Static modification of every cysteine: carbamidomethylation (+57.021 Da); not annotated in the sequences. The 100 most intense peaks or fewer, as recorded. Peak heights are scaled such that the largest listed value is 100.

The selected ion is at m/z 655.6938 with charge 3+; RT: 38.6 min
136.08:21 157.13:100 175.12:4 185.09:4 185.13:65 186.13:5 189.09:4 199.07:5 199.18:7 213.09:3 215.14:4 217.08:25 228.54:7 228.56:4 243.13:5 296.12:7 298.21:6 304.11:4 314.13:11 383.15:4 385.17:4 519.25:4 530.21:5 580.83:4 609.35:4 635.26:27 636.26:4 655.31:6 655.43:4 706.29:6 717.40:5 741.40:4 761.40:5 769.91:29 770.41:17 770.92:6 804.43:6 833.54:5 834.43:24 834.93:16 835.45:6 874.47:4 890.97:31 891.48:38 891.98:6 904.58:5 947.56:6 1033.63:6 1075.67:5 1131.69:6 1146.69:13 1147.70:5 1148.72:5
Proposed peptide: ALLEGPRPIALKAPSESES [probable, 90%]
Chemical formula: C86H145N23O29
Monoisotopic mass: 1964.0579 Da
Error: +0.9 ppm
Bond coverage: 8 of 18
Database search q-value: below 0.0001
Source protein: Ribonuclease BN (CCNA_01916, A0A0H3CAM7)
Protein positions: 310-328
Precursor neutral mass: 1964.060 Da
Order taken from the database: A1-L2, P6-I9, A10-L11, P14-S19
Fragment assignments:
y6 635.26
y7 706.29
y14++ 741.40
y15++ 769.91
y16++ 834.43
y17++ 890.97
b2 185.13
b3 298.21
b9 947.56
b11 1131.69
y2-H2O 217.08
y3-H2O 304.11
y15-NH3++ 761.40
a2 157.13
PS internal 185.09
LE-CO internal 215.14
LE internal 243.13
PSE-H2O internal 296.12
PSE internal 314.13
APSE internal 385.17
PSESE internal 530.21
b2 isotope 186.13
y6 isotope 636.26
y15++ isotope 770.41
y15++ 2nd isotope 770.92
y16++ isotope 834.93
y17++ isotope 891.48
y17++ 2nd isotope 891.98

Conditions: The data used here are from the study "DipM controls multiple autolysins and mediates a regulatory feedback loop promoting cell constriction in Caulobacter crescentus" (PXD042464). Sample origin: Caulobacter vibrioides. The study maps protein interaction partners of the cell-division regulator DipM and its autolysin targets in Caulobacter crescentus by crosslinking co-immunoprecipitation and mass spectrometry. These runs belong to the SdpA-FLAG bait experiment, in which the FLAG-tagged lytic transglycosylase SdpA is compared with an untagged SdpA control strain. Conditions of this sample: strain: NA1000 derivative; material: cells; extract: anti-FLAG co-immunoprecipitation after formaldehyde crosslinking. The peptides result from digestion with trypsin. Setup: Q Exactive Plus, HCD.